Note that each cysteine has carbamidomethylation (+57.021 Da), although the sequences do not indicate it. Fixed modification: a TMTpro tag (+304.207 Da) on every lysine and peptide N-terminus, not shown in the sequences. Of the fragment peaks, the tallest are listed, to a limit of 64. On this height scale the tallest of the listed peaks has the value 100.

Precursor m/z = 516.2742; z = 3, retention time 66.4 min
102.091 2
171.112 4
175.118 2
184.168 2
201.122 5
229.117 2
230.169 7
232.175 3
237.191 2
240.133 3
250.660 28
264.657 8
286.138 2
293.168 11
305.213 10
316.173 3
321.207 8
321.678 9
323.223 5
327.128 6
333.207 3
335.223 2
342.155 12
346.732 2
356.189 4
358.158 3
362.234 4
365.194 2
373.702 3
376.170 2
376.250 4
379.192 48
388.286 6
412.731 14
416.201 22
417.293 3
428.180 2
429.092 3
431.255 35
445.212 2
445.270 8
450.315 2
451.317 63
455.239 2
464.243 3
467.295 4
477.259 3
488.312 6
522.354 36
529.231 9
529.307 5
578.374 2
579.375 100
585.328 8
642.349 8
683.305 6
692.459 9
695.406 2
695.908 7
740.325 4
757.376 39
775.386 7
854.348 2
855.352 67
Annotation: y1 +K at 451.317; y2 +A at 522.354; y3 +G at 579.375; y4 +L at 692.459; y4^2 at 346.732; b1 +G at 362.234; b2 +S[Phospho] at 529.231; b4 +PG at 683.305; b5 +G at 740.325; b6 +D at 855.352; b2-H3PO4 at 431.255; b4-H3PO4 at 585.328; b5-H3PO4 at 642.349; b6-H3PO4 at 757.376; LG internal at 171.112; DL-CO internal at 201.122; DL internal at 229.117; GDL internal at 286.138; PGGD internal at 327.128; cleaved tag at 305.213
Assignment: GS[Phospho]PGGDLGAK (99%)
Bonds covered: 8 of 9
Order not fixed by the main ion series: P3-G4

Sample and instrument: Experimental condition: fraction: 6. Proteolytic enzyme: trypsin. Frag. method: HCD.